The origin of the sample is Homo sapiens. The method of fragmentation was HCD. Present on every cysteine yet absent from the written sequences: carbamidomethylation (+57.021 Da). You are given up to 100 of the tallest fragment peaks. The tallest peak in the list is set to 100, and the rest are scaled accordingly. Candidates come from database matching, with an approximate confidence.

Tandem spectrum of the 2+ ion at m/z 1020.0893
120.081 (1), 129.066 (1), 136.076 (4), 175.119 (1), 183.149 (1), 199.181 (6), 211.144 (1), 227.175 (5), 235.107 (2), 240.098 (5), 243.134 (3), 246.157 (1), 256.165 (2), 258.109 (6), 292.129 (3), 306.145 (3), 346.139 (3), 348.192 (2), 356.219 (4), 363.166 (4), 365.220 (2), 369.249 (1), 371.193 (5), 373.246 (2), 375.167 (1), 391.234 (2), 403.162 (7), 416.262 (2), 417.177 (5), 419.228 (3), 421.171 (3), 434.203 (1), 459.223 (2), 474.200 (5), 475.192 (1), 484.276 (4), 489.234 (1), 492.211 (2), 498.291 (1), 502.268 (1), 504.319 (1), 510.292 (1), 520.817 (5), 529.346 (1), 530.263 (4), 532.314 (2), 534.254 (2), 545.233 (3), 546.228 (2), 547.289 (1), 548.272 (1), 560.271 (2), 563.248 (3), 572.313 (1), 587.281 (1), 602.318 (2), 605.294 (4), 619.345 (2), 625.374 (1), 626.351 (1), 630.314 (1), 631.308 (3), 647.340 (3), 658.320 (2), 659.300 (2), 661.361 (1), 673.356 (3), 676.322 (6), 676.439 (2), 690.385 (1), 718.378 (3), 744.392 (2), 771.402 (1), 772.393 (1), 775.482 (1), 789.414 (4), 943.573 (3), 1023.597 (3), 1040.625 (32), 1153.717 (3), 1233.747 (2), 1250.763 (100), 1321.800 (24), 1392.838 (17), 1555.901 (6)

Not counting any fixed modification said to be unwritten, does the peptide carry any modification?
No modification to report.

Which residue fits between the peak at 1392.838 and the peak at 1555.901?
The peaks are 163.063 apart, matching tyrosine (Y) with residue mass 163.063.

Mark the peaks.
175.119: y(1)+ +R | 246.157: y(2)+ +A | 416.262: y(4)+ +GL | 529.346: y(5)+ +L | 775.482: y(7)+ +VF | 943.573: y(9)+ +PA | 1040.625: y(10)+ +P | 520.817: y(10)++ | 1153.717: y(11)+ +L | 1250.763: y(12)+ +P | 1321.800: y(13)+ +A | 1392.838: y(14)+ +A | 1555.901: y(15)+ +Y | 227.175: b(2)+ +LI | 356.219: b(3)+ +E | 484.276: b(4)+ +Q | 647.340: b(5)+ +Y | 718.378: b(6)+ +A | 789.414: b(7)+ +A | 1023.597: y(10)-NH3+ | 1233.747: y(12)-NH3+ | 630.314: b(5)-NH3+ | 771.402: b(7)-H2O+ | 772.393: b(7)-NH3+ | 199.181: a(2)+ | 619.345: a(5)+ | 690.385: a(6)+ | 183.149: PL-CO internal | 211.144: PL internal | 235.107: YA internal | 240.098: EQ-H2O internal | 243.134: IE internal | 258.109: EQ internal | 292.129: QY internal | 306.145: YAA internal | 363.166: QYA internal | 365.220: PPAV internal | 371.193: IEQ internal | 403.162: EQY-H2O internal | 421.171: EQY internal | 434.203: QYAA internal | 492.211: EQYA internal | 534.254: IEQY internal | 625.374: PPAVFL internal | 120.081: immonium F | 136.076: immonium Y

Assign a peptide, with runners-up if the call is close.
LIEQYAAPLPPAVFLGLAR (high, 99%)

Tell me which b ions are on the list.
b2, b3, b4, b5, b6 and b7.

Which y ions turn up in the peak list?
y1, y2, y4, y5, y7, y9, y10, y11, y12, y13, y14 and y15.

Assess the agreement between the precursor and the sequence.
The calculated value is m/z 1020.0880, and the resulting error is +1.2 ppm.

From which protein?
Farnesyl pyrophosphate synthase (FDPS, P14324), residues 394 to 412.